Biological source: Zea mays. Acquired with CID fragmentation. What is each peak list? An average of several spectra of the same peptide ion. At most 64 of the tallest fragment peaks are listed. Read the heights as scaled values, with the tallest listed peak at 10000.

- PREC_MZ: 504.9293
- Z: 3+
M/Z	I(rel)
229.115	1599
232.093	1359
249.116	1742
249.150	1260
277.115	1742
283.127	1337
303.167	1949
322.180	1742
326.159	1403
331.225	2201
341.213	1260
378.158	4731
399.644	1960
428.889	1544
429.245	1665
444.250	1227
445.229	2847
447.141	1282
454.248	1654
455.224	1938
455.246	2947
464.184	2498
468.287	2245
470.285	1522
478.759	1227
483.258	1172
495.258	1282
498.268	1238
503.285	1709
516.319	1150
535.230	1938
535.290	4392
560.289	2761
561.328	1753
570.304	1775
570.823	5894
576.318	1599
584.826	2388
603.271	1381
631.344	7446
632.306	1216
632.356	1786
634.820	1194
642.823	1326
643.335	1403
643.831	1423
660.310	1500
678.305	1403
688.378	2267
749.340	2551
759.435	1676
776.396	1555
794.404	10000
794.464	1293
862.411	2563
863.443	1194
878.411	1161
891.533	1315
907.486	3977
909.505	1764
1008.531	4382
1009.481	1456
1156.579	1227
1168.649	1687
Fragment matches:
331.225	y3
468.287	y4
631.344	y5
794.404	y6
907.486	y7
454.248	y7^2+
1008.531	y8
642.823	y10^2+
428.889	y10^3+
229.115	b2
560.289	y9-18^2+
322.180	internal-HAL
378.158	internal-FET
464.184	internal-YYH
632.356	y5 13C
643.335	y10^2+ 13C
643.831	y10^2+ 13C2
Peptide: DIFETIYYHALK
Posterior probability: 0.99
Mods: none
Formula: C73H105N15O20
Theoretical neutral mass: 1511.7660 Da
Share of listed intensity explained: 39%
Backbone bonds with an ion: 7 of 11
Stretches of unproven order: D1-I2, F3-E4, A10-K12